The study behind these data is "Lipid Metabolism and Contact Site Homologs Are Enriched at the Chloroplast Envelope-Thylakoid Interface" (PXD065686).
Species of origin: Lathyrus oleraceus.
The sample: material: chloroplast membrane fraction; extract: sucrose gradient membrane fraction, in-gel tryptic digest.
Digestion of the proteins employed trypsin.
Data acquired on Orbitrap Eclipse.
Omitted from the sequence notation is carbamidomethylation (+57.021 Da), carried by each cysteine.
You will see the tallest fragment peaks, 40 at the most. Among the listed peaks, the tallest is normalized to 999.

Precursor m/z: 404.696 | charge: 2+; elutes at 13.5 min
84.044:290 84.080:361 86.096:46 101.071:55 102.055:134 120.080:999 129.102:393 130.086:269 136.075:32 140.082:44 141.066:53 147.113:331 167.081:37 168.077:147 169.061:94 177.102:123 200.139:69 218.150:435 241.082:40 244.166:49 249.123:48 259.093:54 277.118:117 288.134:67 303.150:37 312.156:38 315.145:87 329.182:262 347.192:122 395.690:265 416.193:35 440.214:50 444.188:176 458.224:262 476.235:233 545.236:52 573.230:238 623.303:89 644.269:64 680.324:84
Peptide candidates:
1. QGFEEAK	confident
Calculated mass: 807.3763 Da; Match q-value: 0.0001; Observed mass: 807.377 Da; Order not fixed by the main ion series: none
Peak labels:
147.113  y1
218.150  y2
347.192  y3
476.235  y4
623.303  y5
312.156  y5++
680.324  y6
129.102  y1-H2O
130.086  y1-NH3
200.139  y2-H2O
329.182  y3-H2O
458.224  y4-H2O
303.150  y5-H2O++
168.077  b2-H2O
169.061  b2-NH3
315.145  b3-H2O
444.188  b4-H2O
573.230  b5-H2O
644.269  b6-H2O
101.071  a1
395.690  precursor-H2O++
241.082  internal EE-H2O
249.123  internal FE-CO
259.093  internal EE
277.118  internal FE
84.044  imm. E-H2O
84.080  imm. K-NH3
102.055  imm. E
120.080  imm. F